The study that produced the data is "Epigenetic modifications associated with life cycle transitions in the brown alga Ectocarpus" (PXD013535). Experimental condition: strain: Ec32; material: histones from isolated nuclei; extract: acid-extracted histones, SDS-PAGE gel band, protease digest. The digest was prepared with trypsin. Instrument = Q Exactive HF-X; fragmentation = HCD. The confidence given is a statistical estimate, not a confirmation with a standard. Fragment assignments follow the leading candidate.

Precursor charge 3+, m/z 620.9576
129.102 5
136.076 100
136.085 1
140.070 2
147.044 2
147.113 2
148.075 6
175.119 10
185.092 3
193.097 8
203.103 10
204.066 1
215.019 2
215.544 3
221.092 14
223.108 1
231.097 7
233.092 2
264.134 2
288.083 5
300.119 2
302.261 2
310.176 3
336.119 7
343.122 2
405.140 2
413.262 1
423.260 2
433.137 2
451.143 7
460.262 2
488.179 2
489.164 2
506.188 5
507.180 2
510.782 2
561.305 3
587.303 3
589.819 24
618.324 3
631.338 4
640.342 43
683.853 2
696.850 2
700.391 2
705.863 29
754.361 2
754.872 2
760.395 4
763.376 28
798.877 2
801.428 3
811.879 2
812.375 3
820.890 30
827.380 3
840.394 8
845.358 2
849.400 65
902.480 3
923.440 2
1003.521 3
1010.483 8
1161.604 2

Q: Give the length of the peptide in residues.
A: Number of residues: 16.

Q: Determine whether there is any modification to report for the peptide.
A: Reportable modification: yes; carbamidomethylation on C13 and methylation on R15.

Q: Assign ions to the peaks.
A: 175.119 -> y(1), 460.262 -> y(7)²⁺, 510.782 -> y(8)²⁺, 561.305 -> y(9)²⁺, 589.819 -> y(10)²⁺, 640.342 -> y(11)²⁺, 705.863 -> y(12)²⁺, 763.376 -> y(13)²⁺, 820.890 -> y(14)²⁺, 849.400 -> y(15)²⁺, 221.092 -> b(2), 336.119 -> b(3), 451.143 -> b(4), 587.303 -> y(4)-NH3, 700.391 -> y(5)-NH3, 902.480 -> y(7)-NH3, 1161.604 -> y(10)-NH3, 631.338 -> y(11)-H2O²⁺, 696.850 -> y(12)-H2O²⁺, 811.879 -> y(14)-H2O²⁺, 812.375 -> y(14)-NH3²⁺, 840.394 -> y(15)-H2O²⁺, 433.137 -> b(4)-H2O, 193.097 -> a(2), 185.092 -> int TT-H2O, 203.103 -> int TT, 288.083 -> int GDD, 136.076 -> imm(Y)

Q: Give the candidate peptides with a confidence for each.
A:
* YGDDMTGTTTTLC[Carbamidomethyl]VR[Methyl]R 99%